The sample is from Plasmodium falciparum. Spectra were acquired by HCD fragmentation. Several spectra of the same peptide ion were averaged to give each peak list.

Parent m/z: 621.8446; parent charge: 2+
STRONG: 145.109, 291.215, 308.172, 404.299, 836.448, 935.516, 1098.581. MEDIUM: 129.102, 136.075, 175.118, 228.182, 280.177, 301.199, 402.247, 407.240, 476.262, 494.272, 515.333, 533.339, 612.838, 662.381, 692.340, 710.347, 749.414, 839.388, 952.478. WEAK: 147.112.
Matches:
  [iTRAQ4plex]-YVSSEELK[iTRAQ4plex] [0.99]
Monoisotopic mass: 1241.6747 Da
Explained intensity: 81%
Bond coverage: 7 of 7
Taxon: Plasmodium falciparum
Matched peaks: Imm-Y (136.075) | intact tag (145.109) | a(1) (280.177) | y(1) (291.215) | b(1) (308.172) | y(2) (404.299) | b(2) (407.240) | b(3)-H2O (476.262) | b(3) (494.272) | y(3)-H2O (515.333) | y(3) (533.339) | parent-H2O++ (612.838) | y(4) (662.381) | b(5)-H2O (692.340) | b(5) (710.347) | y(5) (749.414) | y(6) (836.448) | b(6) (839.388) | y(7) (935.516) | b(7) (952.478)